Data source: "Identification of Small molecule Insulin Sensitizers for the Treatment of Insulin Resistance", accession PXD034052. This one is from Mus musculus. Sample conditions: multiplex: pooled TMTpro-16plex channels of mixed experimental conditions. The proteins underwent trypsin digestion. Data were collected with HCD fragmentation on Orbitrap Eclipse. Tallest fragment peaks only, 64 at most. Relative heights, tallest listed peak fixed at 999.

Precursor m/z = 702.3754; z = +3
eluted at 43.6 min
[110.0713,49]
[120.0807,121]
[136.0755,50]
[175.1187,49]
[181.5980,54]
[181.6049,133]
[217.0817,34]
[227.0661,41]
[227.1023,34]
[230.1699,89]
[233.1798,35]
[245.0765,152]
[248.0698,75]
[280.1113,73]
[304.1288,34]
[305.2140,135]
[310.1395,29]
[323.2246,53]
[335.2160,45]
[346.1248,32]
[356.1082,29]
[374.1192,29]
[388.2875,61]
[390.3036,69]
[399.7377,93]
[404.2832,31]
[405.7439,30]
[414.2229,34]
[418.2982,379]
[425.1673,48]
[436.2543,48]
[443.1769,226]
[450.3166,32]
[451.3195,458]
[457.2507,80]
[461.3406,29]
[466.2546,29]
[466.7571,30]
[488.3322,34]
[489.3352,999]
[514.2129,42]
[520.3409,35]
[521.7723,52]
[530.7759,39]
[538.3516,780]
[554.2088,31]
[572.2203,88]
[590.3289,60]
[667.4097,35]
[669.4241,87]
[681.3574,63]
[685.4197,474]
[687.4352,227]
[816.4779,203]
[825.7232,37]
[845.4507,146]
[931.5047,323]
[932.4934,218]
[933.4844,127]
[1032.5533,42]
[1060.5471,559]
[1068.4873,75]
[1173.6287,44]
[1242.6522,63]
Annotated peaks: 489.3352 [b2] | 538.3516 [y2] | 1060.5471 [b7] | 685.4197 [y3] | 451.3195 [y1] | 418.2982 [b1] | 931.5047 [b6] | 687.4352 [b4] | 443.1769 [PTED internal] | 816.4779 [b5] | 245.0765 [ED internal] | 845.4507 [y4] | 305.2140 [tag ion] | 120.0807 [immonium F] | 572.2203 [PTEDE internal] | 669.4241 [b4-H2O] | 248.0698 [SC[Carbamidomethyl] internal] | 390.3036 [a1] | 1242.6522 [b9-H2O] | 1173.6287 [b8] | 1032.5533 [a7] | 227.0661 [ED-H2O internal] | 520.3409 [y2-H2O] | 667.4097 [y3-H2O] | 414.2229 [y4-H2O++] | 217.0817 [ED-CO internal] | 346.1248 [TED internal] | 356.1082 [EDE-H2O internal] | 374.1192 [EDE internal] | 461.3406 [a2]
Sequences that fit:
  [TMTpro]-LAPTEDELSC[Carbamidomethyl]FSK[TMTpro] (confidence 99%)
Theoretical neutral mass: 2104.1008 Da
Error: +1.7 ppm
Intensity explained: 75%
Bond coverage: 11 of 12
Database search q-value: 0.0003
Source protein: Activating transcription factor 7-interacting protein 1 (Atf7ip, Q7TT18)
Residues: 480-492
Species: Mus musculus
Measured neutral mass: 2104.104 Da
Order not shown by the fragments: P3-T4